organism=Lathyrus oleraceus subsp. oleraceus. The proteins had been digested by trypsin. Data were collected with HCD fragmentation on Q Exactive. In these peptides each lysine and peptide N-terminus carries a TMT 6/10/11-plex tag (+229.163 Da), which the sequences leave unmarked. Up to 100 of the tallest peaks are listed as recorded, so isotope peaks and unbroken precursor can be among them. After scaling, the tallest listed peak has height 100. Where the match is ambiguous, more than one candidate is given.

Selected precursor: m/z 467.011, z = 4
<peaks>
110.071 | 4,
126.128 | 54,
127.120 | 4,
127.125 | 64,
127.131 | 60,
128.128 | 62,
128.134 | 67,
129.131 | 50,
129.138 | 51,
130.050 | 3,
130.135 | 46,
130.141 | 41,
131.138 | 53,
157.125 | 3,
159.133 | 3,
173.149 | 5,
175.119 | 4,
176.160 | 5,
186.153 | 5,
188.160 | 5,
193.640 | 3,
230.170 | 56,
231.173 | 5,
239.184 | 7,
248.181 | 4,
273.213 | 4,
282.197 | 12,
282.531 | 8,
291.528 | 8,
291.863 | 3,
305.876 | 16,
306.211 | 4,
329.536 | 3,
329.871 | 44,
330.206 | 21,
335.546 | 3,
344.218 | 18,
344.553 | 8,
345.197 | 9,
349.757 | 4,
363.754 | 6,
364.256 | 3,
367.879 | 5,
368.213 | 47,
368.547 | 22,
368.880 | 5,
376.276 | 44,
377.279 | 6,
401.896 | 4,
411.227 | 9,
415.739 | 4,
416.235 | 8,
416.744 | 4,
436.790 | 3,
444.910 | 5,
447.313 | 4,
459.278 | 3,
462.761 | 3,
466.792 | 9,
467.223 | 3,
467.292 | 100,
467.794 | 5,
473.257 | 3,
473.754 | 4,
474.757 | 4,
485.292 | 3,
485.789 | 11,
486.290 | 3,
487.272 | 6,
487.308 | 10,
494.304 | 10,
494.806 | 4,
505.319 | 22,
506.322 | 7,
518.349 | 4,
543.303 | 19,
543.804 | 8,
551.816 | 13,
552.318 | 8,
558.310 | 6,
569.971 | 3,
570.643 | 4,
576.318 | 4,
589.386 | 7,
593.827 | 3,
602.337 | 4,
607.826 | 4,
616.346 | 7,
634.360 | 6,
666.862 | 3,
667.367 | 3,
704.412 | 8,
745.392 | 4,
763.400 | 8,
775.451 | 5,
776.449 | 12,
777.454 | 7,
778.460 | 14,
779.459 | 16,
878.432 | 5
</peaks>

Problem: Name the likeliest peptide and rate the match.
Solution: RKEDDEEEK, probability 99%

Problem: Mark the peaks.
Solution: [(126.128, "tag reporter"), (127.120, "tag reporter"), (127.125, "tag reporter"), (127.131, "tag reporter"), (128.128, "tag reporter"), (128.134, "tag reporter"), (129.131, "tag reporter"), (129.138, "tag reporter"), (130.135, "tag reporter"), (130.141, "tag reporter"), (131.138, "tag reporter"), (193.640, "b(1) 2+"), (230.170, "cleaved tag"), (231.173, "cleaved tag isotope"), (291.528, "b(3) 3+"), (291.863, "b(3) 3+ isotope"), (329.871, "b(4) 3+"), (330.206, "b(4) 3+ isotope"), (363.754, "b(2)-NH3 2+"), (364.256, "b(2)-NH3 2+ isotope"), (368.213, "b(5) 3+"), (368.547, "b(5) 3+ isotope"), (368.880, "b(5) 3+ 2nd isotope"), (376.276, "y(1)"), (377.279, "y(1) isotope"), (411.227, "b(6) 3+"), (436.790, "b(3) 2+"), (485.789, "b(4)-NH3 2+"), (486.290, "b(4)-NH3 2+ isotope"), (487.308, "y(2)-H2O"), (494.304, "b(4) 2+"), (494.806, "b(4) 2+ isotope"), (505.319, "y(2)"), (506.322, "y(2) isotope"), (543.303, "b(5)-NH3 2+"), (543.804, "b(5)-NH3 2+ isotope"), (551.816, "b(5) 2+"), (552.318, "b(5) 2+ isotope"), (602.337, "internal KED"), (607.826, "b(6)-NH3 2+"), (616.346, "y(3)-H2O"), (634.360, "y(3)"), (745.392, "y(4)-H2O"), (763.400, "y(4)"), (878.432, "y(5)")]

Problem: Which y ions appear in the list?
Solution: y1, y2, y3, y4 and y5.

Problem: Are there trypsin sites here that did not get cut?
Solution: Cleavage did not occur after R1 and K2; the total is 2.